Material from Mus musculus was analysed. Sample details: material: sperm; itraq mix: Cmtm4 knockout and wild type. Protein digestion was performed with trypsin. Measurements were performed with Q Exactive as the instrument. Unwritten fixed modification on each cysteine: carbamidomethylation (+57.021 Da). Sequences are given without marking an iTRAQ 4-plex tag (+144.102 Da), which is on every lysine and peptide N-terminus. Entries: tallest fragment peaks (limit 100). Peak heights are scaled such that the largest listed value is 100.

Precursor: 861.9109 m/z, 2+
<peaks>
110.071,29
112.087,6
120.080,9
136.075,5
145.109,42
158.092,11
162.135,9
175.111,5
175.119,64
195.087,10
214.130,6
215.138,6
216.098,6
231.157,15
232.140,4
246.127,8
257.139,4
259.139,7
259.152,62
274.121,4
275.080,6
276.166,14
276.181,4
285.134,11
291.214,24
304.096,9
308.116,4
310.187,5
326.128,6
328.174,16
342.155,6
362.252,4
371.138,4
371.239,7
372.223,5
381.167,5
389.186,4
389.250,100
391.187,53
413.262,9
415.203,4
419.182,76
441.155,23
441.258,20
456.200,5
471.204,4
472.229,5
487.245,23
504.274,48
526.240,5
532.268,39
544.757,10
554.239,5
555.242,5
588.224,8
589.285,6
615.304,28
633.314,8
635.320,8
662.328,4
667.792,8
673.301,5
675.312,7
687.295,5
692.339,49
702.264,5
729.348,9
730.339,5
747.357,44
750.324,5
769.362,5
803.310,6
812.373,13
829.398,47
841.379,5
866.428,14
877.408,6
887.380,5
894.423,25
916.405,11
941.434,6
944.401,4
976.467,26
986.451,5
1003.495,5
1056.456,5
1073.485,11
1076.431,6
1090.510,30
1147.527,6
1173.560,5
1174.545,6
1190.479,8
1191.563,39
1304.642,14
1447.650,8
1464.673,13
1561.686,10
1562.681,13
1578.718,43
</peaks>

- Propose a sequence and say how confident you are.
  {"NCLTNFHGMDLTR": "confident, 99%"}

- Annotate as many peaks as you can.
  110.071	imm(H)
112.087	imm(R-NH3)
120.080	imm(F)
145.109	intact tag
158.092	y1-NH3
175.119	y1
195.087	int HG
215.138	int LT
216.098	int TN
231.157	a1
246.127	int CL-CO
257.139	int FH-CO
259.139	y2-NH3
259.152	b1
274.121	int CL
276.166	y2
285.134	int FH
304.096	int GMD
326.128	int HGM
342.155	int FHG
371.239	y3-H2O
372.223	y3-NH3
389.250	y3
391.187	a2
415.203	y7²⁺
419.182	b2
441.155	int HGMD
456.200	int NFHG
504.274	y4
532.268	b3
544.757	b8²⁺
615.304	b4-H2O
633.314	b4
635.320	y5
667.792	b10²⁺
675.312	y6-NH3
692.339	y6
729.348	b5-H2O
747.357	b5
812.373	y7-NH3
829.398	y7
866.428	a6
894.423	b6
976.467	y8
1073.485	y9-NH3
1090.510	y9
1191.563	y10
1304.642	y11
1447.650	b11
1464.673	y12

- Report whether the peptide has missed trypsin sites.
  None were missed.

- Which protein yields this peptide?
  Small ribosomal subunit protein eS1 (Rps3a, P97351), residues 95 to 107 (shared; other genes: 1).